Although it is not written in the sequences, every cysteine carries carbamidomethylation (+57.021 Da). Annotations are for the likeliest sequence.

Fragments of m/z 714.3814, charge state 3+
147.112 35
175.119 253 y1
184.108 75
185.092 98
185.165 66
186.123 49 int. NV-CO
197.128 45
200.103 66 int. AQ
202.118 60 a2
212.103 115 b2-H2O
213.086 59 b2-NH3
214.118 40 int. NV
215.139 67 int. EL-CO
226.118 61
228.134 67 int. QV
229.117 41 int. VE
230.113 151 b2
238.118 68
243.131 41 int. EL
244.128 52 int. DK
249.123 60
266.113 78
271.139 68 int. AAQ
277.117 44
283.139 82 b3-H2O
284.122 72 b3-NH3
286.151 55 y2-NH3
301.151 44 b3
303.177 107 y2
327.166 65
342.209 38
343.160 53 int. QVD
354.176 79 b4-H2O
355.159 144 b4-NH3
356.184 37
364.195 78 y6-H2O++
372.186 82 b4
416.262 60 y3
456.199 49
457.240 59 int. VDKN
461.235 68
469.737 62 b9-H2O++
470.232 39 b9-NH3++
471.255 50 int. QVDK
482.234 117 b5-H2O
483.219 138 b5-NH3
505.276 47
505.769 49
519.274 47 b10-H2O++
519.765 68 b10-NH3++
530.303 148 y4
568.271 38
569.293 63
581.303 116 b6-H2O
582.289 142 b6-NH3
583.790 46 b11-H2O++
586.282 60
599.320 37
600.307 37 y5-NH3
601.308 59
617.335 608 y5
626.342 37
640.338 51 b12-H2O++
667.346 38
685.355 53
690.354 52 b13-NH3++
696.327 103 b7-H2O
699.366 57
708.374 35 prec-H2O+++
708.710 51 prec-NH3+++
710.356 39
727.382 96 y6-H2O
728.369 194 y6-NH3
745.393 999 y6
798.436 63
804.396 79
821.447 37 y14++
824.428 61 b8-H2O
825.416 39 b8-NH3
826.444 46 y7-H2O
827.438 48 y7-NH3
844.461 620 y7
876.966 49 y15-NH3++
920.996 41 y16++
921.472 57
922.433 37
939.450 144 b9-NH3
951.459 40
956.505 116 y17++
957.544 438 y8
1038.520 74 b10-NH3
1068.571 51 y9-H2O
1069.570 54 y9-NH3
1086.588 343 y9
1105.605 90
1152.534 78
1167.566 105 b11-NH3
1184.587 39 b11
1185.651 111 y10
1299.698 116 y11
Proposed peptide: QTAAQVDKNVELVQSNIQR - 0.65 or QTAAQVDKNVELVQSNLQR - 0.35
The sequence fits with Ile and with Leu.

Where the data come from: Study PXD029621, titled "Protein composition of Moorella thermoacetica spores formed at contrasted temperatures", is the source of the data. This one is from Moorella thermoacetica ATCC 39073. The sample: strain: ATCC 39073; material: spores; treatment: sporulation at 55 °C; medium: meat liver agar; extract: total spore protein extract. Enzyme used for proteolysis: trypsin. Precursors were fragmented using HCD; instrument: Exactive Plus.